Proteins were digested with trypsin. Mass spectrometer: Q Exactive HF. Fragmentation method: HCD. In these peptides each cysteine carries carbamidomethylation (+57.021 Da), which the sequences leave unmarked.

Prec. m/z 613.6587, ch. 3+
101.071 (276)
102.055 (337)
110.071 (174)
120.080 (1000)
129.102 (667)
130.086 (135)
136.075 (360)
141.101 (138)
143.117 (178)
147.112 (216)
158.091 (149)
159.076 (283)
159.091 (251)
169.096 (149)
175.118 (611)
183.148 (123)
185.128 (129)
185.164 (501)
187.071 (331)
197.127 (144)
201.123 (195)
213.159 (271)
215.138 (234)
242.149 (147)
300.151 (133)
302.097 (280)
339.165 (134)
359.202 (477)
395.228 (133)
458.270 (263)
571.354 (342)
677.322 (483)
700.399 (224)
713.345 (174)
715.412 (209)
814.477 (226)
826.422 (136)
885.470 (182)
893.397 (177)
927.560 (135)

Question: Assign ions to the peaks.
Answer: y1 (175.118), y3 (359.202), y5 (571.354), E immonium (102.055), b2 (187.071), a2 (159.076), b3 (302.097), Q immonium (101.071), y4 (458.270), y6 (700.399), y8 (885.470), y1-NH3 (158.091)

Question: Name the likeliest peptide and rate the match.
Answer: DADLQQALVNAELVPSR
Confidence: secure
Competing matches: none

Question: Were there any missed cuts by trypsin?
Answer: Zero.

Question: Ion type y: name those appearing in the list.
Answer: y1, y3, y4, y5, y6 and y8.